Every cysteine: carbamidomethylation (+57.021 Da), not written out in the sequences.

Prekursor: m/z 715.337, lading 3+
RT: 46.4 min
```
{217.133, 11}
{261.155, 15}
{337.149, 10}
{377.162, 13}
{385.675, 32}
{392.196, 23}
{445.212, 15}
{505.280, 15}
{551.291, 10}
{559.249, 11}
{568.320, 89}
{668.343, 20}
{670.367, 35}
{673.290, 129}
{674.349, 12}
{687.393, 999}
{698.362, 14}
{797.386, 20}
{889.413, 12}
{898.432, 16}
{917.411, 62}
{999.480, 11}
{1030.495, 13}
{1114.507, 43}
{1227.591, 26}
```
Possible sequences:
1. DTRADNPFIDTTEYIMNK (confidence 99%)
Monoisotopic mass: 2142.9892 Da | Cleavages seen: 12 of 17 | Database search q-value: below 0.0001 | Protein: DnaJ homologue subfamily C member 28 conserved domain-containing protein (CTHT_0001110, G0RYZ4) | Residues: 296-313 | Organism: Chaetomium thermophilum | Residues whose order the peaks leave open: D1-D5, N17-K18
Annotated peaks: 261.155 is y2; 337.149 is b6^2+; 377.162 is b7-NH3^2+; 385.675 is b7^2+; 392.196 is y3; 505.280 is y4; 559.249 is b5; 668.343 is y5; 673.290 is b6; 797.386 is y6; 889.413 is a8; 898.432 is y7; 917.411 is b8; 999.480 is y8; 1030.495 is b9; 1114.507 is y9; 1227.591 is y10

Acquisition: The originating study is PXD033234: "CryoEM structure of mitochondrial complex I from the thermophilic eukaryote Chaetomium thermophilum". The analysed material came from Thermochaetoides thermophila. Peptides were produced with trypsin as the protease. Instrument = Orbitrap Fusion Lumos; fragmentation = HCD.